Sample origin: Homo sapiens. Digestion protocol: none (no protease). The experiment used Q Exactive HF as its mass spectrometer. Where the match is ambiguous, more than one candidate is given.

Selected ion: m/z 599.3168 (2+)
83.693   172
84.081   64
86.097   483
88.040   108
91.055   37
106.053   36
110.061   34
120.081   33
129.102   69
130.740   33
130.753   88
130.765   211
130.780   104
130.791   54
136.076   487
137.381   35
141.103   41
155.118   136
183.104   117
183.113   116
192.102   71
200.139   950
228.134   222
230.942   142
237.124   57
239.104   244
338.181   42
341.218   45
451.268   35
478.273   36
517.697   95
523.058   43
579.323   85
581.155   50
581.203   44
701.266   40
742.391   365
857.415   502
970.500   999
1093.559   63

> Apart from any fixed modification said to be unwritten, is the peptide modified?
None to report.

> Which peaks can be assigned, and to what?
{"y_2": 338.18, "y_3": 451.27, "y_4": 579.32, "y_5": 742.39, "y_6": 857.42, "y_7": 970.50, "b_2": 228.13, "b_3": 341.22, "a_2": 200.14, "imm L/I": 86.10, "imm D": 88.04, "imm Y": 136.08}

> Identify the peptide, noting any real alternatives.
NILDYQLRY
Assignment confidence: firm

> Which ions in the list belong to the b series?
b2 and b3.

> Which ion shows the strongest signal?
mz=970.500; ion=y_7; description=the last 7 residues (LDYQLRY), charge 1+

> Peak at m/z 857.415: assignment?
Assignment for m/z 857.415: y_6, i.e. the last 6 residues (DYQLRY), charge 1+.